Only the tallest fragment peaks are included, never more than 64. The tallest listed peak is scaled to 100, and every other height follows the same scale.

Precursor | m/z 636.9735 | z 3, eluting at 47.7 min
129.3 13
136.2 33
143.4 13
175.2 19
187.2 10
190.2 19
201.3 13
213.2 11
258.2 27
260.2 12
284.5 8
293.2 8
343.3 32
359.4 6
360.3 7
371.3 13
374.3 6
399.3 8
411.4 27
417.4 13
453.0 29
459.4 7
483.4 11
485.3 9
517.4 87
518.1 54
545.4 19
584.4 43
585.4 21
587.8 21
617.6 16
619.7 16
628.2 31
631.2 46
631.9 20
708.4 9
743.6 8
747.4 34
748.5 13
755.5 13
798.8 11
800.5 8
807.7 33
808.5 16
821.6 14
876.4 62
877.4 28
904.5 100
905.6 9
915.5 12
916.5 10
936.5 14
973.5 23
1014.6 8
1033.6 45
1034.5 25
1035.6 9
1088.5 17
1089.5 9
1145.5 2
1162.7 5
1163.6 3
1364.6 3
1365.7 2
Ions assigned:
136.2  imm. Y
175.2  y1
374.3  b6^2+
399.3  y3-H2O
411.4  y6^2+
417.4  y3
485.3  b4
517.4  y8^2+
545.4  y4
584.4  b5
585.4  b5 isotope
631.2  prec-H2O^3+
747.4  b6
748.5  b6 isotope
798.8  y13^2+
821.6  y6
876.4  b7
877.4  b7 isotope
936.5  y7
973.5  b8
1033.6  y8
1034.5  y8 isotope
1088.5  b9
1089.5  b9 isotope
1162.7  y9
1163.6  y9 isotope
1364.6  b11
1365.7  b11 isotope
Sequence: [+42.0106]-NRDGVYEPDFEKLER [weak, 50%]
Neutral mass: 1907.899 Da

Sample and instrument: Organism of origin: Arabidopsis thaliana. Experimental condition: material: seedlings; time: 10 days old. Proteins were proteolysed with trypsin. Instrument used: Orbitrap Fusion. The fragment scans are low resolution (about ±0.5 m/z).